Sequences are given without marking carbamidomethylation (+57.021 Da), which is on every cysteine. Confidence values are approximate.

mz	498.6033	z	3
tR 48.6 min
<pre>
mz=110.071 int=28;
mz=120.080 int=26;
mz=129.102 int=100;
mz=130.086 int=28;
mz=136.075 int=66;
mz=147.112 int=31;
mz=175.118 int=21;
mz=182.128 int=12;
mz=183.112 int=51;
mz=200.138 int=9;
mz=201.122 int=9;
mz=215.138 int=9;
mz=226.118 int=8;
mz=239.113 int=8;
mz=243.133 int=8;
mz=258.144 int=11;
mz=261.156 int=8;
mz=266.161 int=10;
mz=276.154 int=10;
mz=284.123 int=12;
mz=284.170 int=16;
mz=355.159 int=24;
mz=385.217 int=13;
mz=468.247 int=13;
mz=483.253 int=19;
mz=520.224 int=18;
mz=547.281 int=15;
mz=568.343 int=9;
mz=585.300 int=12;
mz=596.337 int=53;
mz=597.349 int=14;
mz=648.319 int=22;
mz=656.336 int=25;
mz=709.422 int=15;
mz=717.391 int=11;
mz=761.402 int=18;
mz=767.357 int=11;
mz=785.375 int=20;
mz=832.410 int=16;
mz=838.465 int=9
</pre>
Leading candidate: KPGEAIIEAAETHK
Certainty: firm
Bond coverage: 8 of 13
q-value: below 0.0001
Species: Mytilus edulis
Precursor neutral mass: 1492.788 Da
Order not shown by the fragments: K1-A5, A10-E11
Assignments:
<pre>
mz=110.071 int=28 [imm. H];
mz=120.080 int=26 [n/a];
mz=129.102 int=100 [y1-H2O+];
mz=130.086 int=28 [y1-NH3+];
mz=136.075 int=66 [n/a];
mz=147.112 int=31 [y1+];
mz=175.118 int=21 [n/a];
mz=182.128 int=12 [n/a];
mz=183.112 int=51 [n/a];
mz=200.138 int=9 [n/a];
mz=201.122 int=9 [n/a];
mz=215.138 int=9 [n/a];
mz=226.118 int=8 [n/a];
mz=239.113 int=8 [n/a];
mz=243.133 int=8 [n/a];
mz=258.144 int=11 [n/a];
mz=261.156 int=8 [n/a];
mz=266.161 int=10 [y2-H2O+];
mz=276.154 int=10 [n/a];
mz=284.123 int=12 [int. PGE];
mz=284.170 int=16 [y2+];
mz=355.159 int=24 [int. PGEA];
mz=385.217 int=13 [y3+];
mz=468.247 int=13 [n/a];
mz=483.253 int=19 [b5+];
mz=520.224 int=18 [n/a];
mz=547.281 int=15 [n/a];
mz=568.343 int=9 [a6+];
mz=585.300 int=12 [y5+];
mz=596.337 int=53 [b6+];
mz=597.349 int=14 [n/a];
mz=648.319 int=22 [n/a];
mz=656.336 int=25 [y6+];
mz=709.422 int=15 [b7+];
mz=717.391 int=11 [n/a];
mz=761.402 int=18 [n/a];
mz=767.357 int=11 [y7-H2O+];
mz=785.375 int=20 [y7+];
mz=832.410 int=16 [n/a];
mz=838.465 int=9 [b8+]
</pre>

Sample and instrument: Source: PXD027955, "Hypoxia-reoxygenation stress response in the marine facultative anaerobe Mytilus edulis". The analysed material came from Mytilus edulis. Experimental condition: material: digestive gland mitochondria; extract: phosphoprotein enrichment; treatment: normoxic control. Protease for the digest: trypsin. Acquired on Q Exactive.